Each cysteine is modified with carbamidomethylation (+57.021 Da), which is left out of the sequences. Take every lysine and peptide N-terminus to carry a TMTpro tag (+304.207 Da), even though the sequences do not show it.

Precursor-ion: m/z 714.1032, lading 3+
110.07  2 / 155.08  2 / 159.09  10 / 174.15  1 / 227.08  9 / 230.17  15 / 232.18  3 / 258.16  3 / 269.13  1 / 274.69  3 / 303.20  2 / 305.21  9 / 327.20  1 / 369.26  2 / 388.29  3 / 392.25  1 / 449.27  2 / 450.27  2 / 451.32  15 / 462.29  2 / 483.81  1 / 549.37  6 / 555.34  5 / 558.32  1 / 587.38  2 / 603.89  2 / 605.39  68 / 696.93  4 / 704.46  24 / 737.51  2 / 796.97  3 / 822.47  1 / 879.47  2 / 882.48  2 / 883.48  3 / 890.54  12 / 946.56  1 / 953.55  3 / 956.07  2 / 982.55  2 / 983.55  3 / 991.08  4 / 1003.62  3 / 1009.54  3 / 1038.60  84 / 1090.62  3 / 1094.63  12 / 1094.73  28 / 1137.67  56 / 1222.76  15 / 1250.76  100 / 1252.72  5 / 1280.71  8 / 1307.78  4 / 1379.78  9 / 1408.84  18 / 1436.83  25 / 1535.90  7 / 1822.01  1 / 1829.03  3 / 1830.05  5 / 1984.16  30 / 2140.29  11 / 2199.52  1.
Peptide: KGEDVLWVGPK (confident)
Theoretical neutral mass: 2139.2874 Da | Precursor error: +0.2 ppm | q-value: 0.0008 | Precursor neutral mass: 2139.288 Da
Ion assignments: int(GP) at 155.08 | Imm-W at 159.09 | y2++ at 274.69 | y3++ at 303.20 | tag ion at 305.21 | b1++ at 369.26 | y1 at 451.32 | b3++ at 462.29 | y3-H2O at 587.38 | y3 at 605.39 | y4 at 704.46 | b1 at 737.51 | b9++ at 796.97 | y5 at 890.54 | y6 at 1003.62 | b4 at 1038.60 | b5 at 1137.67 | a6 at 1222.76 | b6 at 1250.76 | a7 at 1408.84 | b7 at 1436.83 | b8 at 1535.90 | p at 2140.29

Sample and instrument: Peptides were generated by digestion with trypsin. Which instrument? Orbitrap Exploris 480. Processing: isotope clusters collapsed and converted to charge 1; other peaks left as measured.